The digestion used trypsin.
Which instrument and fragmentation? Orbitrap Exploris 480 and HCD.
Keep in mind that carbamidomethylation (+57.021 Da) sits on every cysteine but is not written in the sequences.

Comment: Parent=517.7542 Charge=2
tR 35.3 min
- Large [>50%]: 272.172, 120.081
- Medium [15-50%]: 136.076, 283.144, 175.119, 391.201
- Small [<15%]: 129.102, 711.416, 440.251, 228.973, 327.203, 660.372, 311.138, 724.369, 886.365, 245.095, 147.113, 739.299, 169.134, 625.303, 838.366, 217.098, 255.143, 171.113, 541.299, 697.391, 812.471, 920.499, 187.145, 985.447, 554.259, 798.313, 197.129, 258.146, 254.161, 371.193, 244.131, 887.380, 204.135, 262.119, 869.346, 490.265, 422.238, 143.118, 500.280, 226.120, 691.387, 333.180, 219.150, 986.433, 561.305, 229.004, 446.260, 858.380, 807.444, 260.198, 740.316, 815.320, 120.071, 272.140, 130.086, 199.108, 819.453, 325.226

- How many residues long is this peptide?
  Number of residues: 8.

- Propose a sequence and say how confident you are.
  * YFVAYPM(+15.99)K	high

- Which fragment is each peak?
  120.081: immonium F; 129.102: y1-H2O; 130.086: y1-NH3; 136.076: immonium Y; 147.113: y1; 283.144: a2; 311.138: b2; 327.203: y3-CH4SO; 391.201: y3; 490.265: y4-CH4SO; 554.259: y4; 561.305: y5-CH4SO; 625.303: y5; 660.372: y6-CH4SO; 724.369: y6; 807.444: y7-CH4SO

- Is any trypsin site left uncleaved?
  No missed cleavages.